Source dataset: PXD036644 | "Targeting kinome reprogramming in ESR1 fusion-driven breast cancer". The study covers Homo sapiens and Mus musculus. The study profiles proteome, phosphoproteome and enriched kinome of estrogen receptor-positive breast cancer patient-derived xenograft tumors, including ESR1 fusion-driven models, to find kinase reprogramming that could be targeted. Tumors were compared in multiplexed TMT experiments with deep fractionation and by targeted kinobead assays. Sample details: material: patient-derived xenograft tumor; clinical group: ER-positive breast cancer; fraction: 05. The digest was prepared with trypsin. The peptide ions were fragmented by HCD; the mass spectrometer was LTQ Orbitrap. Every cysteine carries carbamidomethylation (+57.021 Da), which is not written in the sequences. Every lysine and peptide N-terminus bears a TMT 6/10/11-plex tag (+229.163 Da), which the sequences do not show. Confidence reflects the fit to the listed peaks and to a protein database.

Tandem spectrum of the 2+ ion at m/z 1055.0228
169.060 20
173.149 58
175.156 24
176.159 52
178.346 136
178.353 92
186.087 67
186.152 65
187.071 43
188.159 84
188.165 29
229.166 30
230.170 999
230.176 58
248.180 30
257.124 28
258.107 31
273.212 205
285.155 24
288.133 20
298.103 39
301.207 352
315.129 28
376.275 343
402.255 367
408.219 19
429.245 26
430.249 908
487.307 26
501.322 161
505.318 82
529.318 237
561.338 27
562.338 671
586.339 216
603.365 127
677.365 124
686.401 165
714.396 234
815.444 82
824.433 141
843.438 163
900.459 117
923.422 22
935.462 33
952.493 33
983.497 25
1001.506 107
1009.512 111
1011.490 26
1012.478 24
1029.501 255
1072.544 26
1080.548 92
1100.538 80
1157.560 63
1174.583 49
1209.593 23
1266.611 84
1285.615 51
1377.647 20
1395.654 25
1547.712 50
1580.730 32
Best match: AEVGQEGEAGQFDGEK
Chance of being right: 99%
Also possible: none in contention
Mods: only the fixed ones
Molecular formula: C84[13C]8H143N21[15N]2O33
Organism: Mus musculus
Order not shown by the fragments: none
Peak identities:
m/z 376.28: y1
m/z 505.32: y2
m/z 562.34: y3
m/z 677.37: y4
m/z 824.43: y5
m/z 952.49: y6
m/z 1009.51: y7
m/z 1080.55: y8
m/z 1209.59: y9
m/z 1266.61: y10
m/z 1395.65: y11
m/z 1580.73: y13
m/z 301.21: b1
m/z 430.25: b2
m/z 529.32: b3
m/z 586.34: b4
m/z 714.40: b5
m/z 843.44: b6
m/z 900.46: b7
m/z 1029.50: b8
m/z 1100.54: b9
m/z 1157.56: b10
m/z 1285.62: b11
m/z 1547.71: b13
m/z 487.31: y2-H2O
m/z 935.46: y6-NH3
m/z 1377.65: y11-H2O
m/z 1011.49: b8-H2O
m/z 1012.48: b8-NH3
m/z 273.21: a1
m/z 402.26: a2
m/z 501.32: a3
m/z 686.40: a5
m/z 815.44: a6
m/z 1001.51: a8
m/z 1072.54: a9
m/z 169.06: EG-H2O internal
m/z 186.09: GQ internal
m/z 187.07: EG internal
m/z 257.12: AGQ internal
m/z 258.11: QE internal
m/z 285.16: VGQ internal
m/z 315.13: GQE internal
m/z 230.17: whole tag